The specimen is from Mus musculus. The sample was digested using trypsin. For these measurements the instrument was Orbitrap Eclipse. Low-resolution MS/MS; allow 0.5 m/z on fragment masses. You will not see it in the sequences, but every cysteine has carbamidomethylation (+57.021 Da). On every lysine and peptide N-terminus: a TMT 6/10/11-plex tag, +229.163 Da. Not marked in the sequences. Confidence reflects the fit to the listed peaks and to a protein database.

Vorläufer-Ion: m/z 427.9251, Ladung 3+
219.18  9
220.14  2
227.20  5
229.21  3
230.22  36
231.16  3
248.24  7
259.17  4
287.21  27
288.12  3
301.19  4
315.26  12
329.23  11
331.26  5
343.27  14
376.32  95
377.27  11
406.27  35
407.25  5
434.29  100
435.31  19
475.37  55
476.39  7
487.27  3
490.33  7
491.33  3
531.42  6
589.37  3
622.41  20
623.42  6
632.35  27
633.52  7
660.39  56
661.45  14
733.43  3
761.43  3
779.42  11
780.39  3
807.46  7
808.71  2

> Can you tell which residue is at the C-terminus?
It is lysine (K).

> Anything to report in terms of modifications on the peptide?
None to report.

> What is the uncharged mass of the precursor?
Computed: 1280.753 Da. Method: (m/z − 1.00728) × 3.

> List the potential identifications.
GFPEFVK
Match probability: 99%

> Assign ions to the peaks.
  259.17 a1
  287.21 b1
  376.32 y1
  377.27 y1 iso1
  406.27 a2
  434.29 b2
  435.31 b2 iso1
  475.37 y2
  476.39 y2 iso1
  531.42 b3
  622.41 y3
  623.42 y3 iso1
  632.35 a4
  660.39 b4
  661.45 b4 iso1
  733.43 y4-H2O
  779.42 a5
  807.46 b5

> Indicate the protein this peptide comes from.
Sucrase-isomaltase, intestinal (Mgam, A0A571BF69), residues 406 to 412.